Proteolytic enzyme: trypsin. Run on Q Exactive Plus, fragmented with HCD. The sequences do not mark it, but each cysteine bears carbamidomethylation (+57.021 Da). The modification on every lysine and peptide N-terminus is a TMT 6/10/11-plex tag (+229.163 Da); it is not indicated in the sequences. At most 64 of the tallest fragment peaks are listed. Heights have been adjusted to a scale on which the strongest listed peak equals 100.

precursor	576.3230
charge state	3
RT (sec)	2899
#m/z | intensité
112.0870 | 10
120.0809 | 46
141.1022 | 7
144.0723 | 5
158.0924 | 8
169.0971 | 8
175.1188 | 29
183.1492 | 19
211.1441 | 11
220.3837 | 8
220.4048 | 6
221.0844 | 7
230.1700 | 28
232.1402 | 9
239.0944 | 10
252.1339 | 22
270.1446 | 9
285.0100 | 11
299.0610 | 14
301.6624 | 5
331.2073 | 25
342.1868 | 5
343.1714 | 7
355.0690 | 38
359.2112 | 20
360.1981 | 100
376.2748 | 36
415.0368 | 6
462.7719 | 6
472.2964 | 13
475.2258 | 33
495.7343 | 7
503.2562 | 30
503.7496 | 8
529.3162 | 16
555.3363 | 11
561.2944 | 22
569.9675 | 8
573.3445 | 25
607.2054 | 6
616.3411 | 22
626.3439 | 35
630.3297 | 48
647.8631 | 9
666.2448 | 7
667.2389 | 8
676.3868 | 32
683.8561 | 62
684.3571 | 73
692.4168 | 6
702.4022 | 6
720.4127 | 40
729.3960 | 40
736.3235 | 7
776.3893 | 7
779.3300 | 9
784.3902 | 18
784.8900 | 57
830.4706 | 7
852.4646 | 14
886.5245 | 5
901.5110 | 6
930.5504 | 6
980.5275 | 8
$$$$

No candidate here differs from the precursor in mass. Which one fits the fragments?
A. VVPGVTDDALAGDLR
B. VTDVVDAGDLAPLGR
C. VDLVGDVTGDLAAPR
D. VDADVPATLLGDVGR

Answer: D
b and y ions matched to peaks: 1 for A, 2 for B, 1 for C and 10 for D.

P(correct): 99%
Fragment annotation: 175.1188 -> y1 | 232.1402 -> y2 | 331.2073 -> y3 | 503.2562 -> y5 | 252.1339 -> y5^2 | 616.3411 -> y6 | 830.4706 -> y8 | 901.5110 -> y9 | 630.3297 -> b4 | 729.3960 -> b5 | 158.0924 -> y1-NH3 | 980.5275 -> b8-H2O | 270.1446 -> int(PAT) | 112.0870 -> imm R-NH3 | 230.1700 -> cleaved tag